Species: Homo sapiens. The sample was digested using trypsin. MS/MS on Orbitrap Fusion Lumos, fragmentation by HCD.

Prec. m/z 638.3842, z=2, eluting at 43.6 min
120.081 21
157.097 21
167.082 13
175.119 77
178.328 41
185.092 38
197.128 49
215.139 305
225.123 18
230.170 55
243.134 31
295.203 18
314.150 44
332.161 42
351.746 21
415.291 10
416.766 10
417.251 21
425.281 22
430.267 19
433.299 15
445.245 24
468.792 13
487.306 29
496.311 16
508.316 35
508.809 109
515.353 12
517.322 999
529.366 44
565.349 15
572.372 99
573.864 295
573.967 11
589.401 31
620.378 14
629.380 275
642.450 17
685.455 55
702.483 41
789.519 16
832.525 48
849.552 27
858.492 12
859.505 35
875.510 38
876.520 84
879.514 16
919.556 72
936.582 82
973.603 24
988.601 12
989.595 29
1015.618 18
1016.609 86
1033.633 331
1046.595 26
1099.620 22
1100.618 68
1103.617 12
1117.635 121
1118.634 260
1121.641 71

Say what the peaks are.
y1 (175.119), y3 (589.401), y4 (702.483), y4 2+ (351.746), y5 (849.552), y5 2+ (425.281), y6 (936.582), y6 2+ (468.792), y7 (1033.633), y7 2+ (517.322), y8 2+ (573.864), b2 (243.134), y2-NH3 (515.353), y3-NH3 (572.372), y4-NH3 (685.455), y5-NH3 (832.525), y5-NH3 2+ (416.766), y6-NH3 (919.556), y7-H2O (1015.618), y7-NH3 (1016.609), y7-H2O 2+ (508.316), y7-NH3 2+ (508.809), y8-NH3 2+ (565.349), b2-H2O (225.123), a2 (215.139), prec-H2O 2+ (629.380), int(PS-CO) (157.097), int(PS-H2O) (167.082), int(PS) (185.092), int(PSF-H2O) (314.150), int(PSF) (332.161), int(LPSF) (445.245), imm. F (120.081), cleaved tag (230.170)

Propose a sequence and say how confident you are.
ELPSFLGK(+229.16)R (99%)

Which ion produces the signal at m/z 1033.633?
Peak at m/z 1033.633, assigned y7: the last 7 residues (PSFLGKR), charge 1+.

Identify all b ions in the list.
b2.

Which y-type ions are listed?
y1, y3, y4, y5, y6, y7 and y8.

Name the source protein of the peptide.
Protein S100-A4 (S100A4, P26447), residues 41 to 49.